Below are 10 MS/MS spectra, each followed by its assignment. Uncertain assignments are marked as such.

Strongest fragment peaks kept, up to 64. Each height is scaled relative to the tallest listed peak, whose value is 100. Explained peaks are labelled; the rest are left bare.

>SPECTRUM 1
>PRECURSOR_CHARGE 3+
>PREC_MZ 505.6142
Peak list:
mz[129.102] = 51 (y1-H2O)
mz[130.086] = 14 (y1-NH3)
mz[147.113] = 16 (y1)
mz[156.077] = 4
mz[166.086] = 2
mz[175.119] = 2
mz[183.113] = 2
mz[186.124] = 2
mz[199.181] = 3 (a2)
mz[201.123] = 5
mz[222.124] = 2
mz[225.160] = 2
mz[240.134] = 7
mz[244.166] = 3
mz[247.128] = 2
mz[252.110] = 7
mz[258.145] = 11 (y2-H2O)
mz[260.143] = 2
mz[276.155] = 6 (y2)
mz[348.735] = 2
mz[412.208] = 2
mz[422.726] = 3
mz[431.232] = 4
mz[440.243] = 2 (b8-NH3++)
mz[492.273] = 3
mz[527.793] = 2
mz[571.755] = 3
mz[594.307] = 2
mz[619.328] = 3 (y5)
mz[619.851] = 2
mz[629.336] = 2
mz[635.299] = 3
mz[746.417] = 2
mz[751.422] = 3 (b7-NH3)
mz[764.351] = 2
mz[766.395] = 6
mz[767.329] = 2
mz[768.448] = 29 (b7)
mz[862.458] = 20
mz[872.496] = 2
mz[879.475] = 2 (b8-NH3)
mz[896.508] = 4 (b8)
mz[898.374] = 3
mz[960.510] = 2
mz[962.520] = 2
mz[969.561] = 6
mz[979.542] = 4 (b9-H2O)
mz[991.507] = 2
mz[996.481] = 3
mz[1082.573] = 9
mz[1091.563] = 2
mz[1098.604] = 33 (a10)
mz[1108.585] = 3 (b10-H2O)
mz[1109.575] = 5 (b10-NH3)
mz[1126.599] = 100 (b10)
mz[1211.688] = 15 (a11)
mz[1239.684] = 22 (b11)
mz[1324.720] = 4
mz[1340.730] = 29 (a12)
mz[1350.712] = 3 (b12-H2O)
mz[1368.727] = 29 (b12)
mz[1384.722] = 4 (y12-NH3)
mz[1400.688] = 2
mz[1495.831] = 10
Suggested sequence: LLRGRGDQTEIEK
Conf.: 90%
Also possible: n/a
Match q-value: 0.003; Measured neutral mass: 1513.821 Da

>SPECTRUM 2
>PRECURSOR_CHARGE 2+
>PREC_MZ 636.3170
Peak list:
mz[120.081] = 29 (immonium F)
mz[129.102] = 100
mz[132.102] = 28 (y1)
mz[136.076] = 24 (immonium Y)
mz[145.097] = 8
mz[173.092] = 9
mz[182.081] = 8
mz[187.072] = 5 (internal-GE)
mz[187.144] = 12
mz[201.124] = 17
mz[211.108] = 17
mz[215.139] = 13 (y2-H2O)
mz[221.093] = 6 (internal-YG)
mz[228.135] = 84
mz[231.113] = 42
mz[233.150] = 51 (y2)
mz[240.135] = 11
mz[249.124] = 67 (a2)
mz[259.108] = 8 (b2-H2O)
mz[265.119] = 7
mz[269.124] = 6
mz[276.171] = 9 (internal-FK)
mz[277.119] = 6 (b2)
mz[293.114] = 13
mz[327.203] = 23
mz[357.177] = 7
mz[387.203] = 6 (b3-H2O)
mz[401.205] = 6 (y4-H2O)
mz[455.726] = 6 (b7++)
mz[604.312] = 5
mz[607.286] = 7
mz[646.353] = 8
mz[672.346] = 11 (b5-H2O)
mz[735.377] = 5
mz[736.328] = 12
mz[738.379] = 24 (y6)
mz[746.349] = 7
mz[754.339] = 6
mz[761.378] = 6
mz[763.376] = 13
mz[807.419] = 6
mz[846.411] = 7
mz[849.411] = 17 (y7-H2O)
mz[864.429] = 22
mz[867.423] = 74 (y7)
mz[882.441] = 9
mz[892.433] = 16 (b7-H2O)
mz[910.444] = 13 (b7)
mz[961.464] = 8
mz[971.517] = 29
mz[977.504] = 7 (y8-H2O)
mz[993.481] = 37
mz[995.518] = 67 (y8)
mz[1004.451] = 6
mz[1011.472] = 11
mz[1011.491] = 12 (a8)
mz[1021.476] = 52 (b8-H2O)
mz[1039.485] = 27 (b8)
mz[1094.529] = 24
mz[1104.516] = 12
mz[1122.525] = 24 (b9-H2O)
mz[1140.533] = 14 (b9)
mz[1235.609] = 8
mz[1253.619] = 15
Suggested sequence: EFKERYGETL
Conf.: 99%
Also possible: n/a
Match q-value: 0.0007; Measured neutral mass: 1270.619 Da

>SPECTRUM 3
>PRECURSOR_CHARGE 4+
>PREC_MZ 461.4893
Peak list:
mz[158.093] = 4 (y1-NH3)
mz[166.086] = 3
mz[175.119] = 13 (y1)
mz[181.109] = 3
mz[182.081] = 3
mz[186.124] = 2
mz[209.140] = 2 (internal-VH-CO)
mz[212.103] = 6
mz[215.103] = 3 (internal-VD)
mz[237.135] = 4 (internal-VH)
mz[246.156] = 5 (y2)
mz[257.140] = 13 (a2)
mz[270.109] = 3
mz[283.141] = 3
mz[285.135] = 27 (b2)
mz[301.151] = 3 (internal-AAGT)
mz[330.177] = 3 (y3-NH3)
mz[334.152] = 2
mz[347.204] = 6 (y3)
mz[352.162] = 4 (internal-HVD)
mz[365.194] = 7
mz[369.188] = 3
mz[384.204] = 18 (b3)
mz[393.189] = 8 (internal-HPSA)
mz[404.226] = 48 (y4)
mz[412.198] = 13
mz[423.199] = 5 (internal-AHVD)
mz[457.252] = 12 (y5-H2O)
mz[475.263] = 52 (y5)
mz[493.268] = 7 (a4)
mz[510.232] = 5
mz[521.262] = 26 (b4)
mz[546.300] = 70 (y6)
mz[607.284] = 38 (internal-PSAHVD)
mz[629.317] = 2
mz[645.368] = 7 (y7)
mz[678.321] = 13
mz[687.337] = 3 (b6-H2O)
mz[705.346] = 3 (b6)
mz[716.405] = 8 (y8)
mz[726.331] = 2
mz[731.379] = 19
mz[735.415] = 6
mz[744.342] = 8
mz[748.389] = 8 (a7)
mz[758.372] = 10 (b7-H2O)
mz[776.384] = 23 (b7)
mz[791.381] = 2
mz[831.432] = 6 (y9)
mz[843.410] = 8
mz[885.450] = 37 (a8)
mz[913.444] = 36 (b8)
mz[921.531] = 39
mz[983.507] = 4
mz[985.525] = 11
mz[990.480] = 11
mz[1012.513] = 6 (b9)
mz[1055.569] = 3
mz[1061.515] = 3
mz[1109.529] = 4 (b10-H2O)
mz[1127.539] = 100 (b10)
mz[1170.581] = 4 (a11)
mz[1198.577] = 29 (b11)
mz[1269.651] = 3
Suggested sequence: HFVHPSAHVDAVAAGTAR
Conf.: 99%
Also possible: n/a
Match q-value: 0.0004; Measured neutral mass: 1841.928 Da

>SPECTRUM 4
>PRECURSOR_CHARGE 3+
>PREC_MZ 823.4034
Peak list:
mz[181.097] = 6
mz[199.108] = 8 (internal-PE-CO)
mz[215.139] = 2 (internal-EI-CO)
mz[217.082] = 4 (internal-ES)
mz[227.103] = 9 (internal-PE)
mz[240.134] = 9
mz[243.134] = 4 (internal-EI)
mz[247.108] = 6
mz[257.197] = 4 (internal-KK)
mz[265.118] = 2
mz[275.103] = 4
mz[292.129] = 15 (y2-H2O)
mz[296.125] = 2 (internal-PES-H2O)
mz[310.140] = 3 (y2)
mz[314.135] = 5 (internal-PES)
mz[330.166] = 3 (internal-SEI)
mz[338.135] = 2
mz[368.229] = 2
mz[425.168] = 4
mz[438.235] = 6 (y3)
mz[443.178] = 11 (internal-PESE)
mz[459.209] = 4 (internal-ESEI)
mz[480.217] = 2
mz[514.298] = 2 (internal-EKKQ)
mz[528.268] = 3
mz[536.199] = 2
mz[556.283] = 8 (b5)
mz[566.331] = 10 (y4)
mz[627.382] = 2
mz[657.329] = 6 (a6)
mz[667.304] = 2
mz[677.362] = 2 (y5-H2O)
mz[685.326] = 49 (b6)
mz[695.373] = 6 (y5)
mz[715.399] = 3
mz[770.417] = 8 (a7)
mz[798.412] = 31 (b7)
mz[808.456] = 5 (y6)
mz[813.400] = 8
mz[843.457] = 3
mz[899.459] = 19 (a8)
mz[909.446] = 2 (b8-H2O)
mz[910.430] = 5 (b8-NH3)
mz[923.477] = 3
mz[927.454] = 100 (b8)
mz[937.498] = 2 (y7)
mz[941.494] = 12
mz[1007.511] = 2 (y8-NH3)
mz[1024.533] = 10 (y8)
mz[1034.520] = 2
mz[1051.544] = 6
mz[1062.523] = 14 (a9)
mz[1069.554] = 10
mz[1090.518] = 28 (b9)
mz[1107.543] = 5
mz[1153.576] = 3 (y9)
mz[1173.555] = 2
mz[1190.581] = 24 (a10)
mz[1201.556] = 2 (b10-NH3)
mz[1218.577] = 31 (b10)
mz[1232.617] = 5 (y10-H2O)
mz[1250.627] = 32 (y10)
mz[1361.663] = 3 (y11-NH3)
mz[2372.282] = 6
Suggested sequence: RVNGEEIEYQPESEIEKKQY
Conf.: 99%
Also possible: n/a
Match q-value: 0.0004; Measured neutral mass: 2467.188 Da

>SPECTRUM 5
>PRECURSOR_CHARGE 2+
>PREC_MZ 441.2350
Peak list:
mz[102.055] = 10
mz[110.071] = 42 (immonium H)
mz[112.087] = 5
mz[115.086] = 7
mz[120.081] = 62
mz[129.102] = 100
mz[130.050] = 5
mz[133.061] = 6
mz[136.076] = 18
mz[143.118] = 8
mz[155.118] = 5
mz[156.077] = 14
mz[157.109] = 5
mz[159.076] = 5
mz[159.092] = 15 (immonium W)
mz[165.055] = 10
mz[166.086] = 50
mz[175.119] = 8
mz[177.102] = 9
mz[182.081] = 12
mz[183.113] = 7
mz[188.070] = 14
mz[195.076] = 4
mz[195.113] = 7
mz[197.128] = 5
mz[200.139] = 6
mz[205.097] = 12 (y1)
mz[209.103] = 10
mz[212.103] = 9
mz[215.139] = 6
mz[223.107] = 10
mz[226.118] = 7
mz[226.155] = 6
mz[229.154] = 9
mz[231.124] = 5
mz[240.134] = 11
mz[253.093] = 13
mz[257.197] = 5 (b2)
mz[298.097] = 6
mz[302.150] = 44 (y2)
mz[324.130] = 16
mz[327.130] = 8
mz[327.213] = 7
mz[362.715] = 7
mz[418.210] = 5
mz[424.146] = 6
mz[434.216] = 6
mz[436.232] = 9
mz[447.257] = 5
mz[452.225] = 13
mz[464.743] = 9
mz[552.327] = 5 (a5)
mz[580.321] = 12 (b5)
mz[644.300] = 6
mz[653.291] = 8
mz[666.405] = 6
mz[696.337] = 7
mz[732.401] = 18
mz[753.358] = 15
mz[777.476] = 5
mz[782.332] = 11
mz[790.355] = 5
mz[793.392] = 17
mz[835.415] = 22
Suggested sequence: KKAHDPW
Conf.: 70%
Also possible: n/a
Measured neutral mass: 880.455 Da

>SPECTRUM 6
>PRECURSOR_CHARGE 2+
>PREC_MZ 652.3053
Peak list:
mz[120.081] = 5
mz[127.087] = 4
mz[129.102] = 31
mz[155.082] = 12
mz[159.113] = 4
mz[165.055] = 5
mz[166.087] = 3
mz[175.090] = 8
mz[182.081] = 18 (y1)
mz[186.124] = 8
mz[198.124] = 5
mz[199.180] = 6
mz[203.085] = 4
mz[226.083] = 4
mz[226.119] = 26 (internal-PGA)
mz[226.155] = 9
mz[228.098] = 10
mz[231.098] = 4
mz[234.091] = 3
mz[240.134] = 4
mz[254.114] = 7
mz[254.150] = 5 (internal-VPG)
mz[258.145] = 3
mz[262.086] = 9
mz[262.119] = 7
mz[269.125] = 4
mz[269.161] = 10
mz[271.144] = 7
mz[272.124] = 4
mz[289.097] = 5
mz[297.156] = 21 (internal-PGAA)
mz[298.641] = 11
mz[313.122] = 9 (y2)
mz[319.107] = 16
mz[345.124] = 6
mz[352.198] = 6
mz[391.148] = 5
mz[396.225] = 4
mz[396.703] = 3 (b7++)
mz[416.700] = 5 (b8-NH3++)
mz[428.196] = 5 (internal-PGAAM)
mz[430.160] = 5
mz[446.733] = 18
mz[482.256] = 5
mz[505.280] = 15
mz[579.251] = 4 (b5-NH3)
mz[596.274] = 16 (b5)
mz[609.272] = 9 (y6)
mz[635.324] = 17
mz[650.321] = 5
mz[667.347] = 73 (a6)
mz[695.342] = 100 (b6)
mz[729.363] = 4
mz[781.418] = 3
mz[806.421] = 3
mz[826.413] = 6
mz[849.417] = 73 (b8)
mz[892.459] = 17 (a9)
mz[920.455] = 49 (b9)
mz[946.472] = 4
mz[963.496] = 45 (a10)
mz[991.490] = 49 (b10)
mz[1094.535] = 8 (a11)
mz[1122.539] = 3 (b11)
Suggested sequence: RMHGNVPGAAMY
Conf.: 99%
Also possible: n/a
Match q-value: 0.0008; Measured neutral mass: 1302.596 Da

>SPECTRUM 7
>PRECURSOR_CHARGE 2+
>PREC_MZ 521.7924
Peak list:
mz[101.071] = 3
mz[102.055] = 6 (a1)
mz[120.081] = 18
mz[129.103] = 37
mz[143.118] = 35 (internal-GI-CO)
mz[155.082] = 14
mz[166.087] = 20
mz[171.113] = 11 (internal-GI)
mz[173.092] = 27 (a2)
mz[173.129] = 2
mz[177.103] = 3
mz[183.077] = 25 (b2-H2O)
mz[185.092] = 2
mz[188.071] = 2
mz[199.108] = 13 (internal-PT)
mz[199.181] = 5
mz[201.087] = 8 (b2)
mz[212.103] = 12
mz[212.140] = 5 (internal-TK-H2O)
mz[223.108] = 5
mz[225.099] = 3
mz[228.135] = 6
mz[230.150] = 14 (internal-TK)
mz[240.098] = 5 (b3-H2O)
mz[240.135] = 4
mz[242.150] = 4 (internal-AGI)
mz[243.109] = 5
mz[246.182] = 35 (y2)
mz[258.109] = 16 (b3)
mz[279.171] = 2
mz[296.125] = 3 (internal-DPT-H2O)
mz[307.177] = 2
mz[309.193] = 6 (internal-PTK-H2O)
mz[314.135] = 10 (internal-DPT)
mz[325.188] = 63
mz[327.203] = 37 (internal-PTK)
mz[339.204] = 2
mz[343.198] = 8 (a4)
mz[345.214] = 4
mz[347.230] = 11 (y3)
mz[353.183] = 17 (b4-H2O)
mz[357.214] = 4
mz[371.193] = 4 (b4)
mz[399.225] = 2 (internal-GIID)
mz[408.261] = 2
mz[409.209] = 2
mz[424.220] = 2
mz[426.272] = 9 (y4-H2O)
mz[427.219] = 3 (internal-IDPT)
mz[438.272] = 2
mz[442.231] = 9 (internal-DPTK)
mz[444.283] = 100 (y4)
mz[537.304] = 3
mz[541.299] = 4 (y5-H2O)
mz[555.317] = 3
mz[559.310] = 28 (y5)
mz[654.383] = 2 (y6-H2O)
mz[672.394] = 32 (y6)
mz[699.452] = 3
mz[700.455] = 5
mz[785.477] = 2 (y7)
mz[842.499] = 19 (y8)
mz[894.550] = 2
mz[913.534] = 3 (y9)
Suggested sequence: EAGIIDPTKV
Conf.: 99%
Also possible: n/a
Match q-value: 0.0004; Measured neutral mass: 1041.570 Da

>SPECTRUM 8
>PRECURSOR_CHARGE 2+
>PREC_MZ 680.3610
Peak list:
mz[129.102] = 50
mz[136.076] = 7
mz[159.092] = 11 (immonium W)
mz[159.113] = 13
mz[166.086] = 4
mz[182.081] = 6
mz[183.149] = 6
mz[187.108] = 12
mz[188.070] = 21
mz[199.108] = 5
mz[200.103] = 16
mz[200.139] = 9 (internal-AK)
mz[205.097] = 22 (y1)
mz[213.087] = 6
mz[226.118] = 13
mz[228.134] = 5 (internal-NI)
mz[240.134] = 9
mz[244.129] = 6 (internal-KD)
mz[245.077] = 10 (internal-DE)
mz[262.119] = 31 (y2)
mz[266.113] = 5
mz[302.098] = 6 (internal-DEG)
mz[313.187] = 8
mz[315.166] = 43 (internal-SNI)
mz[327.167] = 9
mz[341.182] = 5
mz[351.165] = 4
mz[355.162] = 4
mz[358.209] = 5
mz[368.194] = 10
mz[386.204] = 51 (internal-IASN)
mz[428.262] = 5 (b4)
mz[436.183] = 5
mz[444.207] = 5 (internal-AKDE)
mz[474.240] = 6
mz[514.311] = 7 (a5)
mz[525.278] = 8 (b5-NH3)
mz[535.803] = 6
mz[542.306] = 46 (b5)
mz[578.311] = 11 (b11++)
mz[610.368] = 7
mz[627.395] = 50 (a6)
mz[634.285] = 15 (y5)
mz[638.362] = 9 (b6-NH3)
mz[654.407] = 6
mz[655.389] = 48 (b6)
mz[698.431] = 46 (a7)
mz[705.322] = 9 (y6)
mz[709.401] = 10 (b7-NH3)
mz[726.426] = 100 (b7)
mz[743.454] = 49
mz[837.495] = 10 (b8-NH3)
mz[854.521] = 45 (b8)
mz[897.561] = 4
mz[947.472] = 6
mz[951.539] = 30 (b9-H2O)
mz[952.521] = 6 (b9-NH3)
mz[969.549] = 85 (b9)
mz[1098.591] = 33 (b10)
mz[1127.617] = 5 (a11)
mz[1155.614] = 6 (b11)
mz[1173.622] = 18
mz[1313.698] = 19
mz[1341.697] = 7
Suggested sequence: RIASNIAKDEGW
Conf.: 90%
Also possible: n/a
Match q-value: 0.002; Measured neutral mass: 1358.707 Da

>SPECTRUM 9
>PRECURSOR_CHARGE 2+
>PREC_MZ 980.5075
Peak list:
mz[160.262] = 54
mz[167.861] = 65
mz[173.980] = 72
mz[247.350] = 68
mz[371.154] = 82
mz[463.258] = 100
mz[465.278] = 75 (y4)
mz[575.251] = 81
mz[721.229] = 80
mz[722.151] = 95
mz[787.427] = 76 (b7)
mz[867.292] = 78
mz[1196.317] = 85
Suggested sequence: DKTLDTLPGVNPDQYVAL at M+1
Conf.: 50%
Also possible: n/a
Measured neutral mass: 1959.000 Da (M+1 peak)

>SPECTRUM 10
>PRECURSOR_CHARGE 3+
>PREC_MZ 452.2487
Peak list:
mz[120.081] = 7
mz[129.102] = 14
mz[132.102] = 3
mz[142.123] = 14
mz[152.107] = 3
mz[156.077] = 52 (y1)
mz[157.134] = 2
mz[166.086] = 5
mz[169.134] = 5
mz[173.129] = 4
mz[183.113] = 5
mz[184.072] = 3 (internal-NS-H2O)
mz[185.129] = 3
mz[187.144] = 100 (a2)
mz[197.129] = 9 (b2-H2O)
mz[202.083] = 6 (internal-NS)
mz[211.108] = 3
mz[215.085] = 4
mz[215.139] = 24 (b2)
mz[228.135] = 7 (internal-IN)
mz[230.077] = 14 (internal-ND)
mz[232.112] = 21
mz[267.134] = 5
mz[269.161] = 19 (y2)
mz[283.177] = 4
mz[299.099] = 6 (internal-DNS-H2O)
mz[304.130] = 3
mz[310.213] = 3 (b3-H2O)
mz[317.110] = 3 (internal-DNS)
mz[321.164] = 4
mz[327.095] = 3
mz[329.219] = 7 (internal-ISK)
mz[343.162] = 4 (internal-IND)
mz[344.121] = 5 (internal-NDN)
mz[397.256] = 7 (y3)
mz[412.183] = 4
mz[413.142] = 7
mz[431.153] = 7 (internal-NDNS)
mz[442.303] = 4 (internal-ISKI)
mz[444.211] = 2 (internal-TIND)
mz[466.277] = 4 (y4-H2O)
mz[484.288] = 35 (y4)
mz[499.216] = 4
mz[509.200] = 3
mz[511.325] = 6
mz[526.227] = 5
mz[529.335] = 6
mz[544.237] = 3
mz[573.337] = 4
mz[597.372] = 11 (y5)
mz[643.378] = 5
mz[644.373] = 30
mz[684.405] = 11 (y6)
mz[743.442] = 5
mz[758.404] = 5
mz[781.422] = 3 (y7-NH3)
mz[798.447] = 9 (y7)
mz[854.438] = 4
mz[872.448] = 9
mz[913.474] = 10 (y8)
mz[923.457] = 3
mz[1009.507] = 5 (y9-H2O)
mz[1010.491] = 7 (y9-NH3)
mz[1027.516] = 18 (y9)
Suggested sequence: ITINDNSISKIH
Conf.: 99%
Also possible: n/a
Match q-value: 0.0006; Measured neutral mass: 1353.724 Da

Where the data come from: The sample was taken from Caenorhabditis elegans. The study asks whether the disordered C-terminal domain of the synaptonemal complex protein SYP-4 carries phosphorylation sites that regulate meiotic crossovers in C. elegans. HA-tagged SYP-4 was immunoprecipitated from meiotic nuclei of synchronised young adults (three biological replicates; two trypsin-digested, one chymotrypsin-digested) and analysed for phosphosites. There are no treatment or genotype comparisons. The proteins underwent chymotrypsin digestion.